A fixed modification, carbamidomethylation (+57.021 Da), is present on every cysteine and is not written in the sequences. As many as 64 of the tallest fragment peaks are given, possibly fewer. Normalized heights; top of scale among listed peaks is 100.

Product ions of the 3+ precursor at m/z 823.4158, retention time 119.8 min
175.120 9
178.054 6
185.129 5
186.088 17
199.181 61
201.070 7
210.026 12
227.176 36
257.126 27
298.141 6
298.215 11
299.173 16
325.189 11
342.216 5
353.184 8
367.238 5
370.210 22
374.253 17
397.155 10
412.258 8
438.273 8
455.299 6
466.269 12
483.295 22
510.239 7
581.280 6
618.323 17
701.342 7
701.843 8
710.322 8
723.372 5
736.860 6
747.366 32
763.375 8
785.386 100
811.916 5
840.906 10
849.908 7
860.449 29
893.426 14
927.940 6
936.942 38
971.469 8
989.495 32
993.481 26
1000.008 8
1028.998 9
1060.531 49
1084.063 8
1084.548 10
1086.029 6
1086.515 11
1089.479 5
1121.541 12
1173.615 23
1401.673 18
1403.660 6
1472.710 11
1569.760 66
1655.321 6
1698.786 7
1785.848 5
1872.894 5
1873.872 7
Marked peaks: nothing assigned
Best match: no peptide assigned

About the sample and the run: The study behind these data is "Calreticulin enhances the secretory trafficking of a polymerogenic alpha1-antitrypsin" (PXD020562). This one is from Homo sapiens. Sample details: strain: Huh7.5; material: hepatoma cells; treatment: transfected with eYFP-ATZ; extract: GFP-Trap pull-down of eYFP-ATZ. The proteins underwent trypsin digestion. Fragmentation type: HCD.